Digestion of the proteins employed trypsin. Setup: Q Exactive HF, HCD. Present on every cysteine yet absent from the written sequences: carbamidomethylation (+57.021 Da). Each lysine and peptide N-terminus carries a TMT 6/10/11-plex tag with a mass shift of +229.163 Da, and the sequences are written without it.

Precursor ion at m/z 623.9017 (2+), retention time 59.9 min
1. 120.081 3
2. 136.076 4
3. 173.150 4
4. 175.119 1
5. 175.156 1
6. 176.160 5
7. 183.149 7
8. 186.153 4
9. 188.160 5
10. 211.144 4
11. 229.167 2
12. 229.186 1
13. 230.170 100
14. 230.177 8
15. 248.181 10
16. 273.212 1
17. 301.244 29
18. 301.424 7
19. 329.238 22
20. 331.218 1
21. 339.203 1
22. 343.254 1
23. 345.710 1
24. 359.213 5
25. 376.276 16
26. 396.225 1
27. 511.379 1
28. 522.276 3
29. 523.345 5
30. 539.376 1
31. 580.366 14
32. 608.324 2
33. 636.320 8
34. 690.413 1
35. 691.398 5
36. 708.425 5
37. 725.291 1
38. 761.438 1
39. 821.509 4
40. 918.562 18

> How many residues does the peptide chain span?
7 residues long.

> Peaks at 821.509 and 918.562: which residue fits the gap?
Spacing 97.053 -> proline (P), residue mass 97.053.

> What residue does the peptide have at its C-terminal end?
It is lysine (K).

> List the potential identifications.
VPLQGFK
Estimated confidence: secure

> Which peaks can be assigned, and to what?
- 120.081: imm. F
- 230.170: cleaved tag
- 301.244: a1
- 329.238: b1
- 339.203: internal PLQ
- 376.276: y1
- 396.225: internal PLQG
- 511.379: a3
- 523.345: y2
- 539.376: b3
- 580.366: y3
- 690.413: y4-H2O
- 691.398: y4-NH3
- 708.425: y4
- 821.509: y5
- 918.562: y6

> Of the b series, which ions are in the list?
b1 and b3.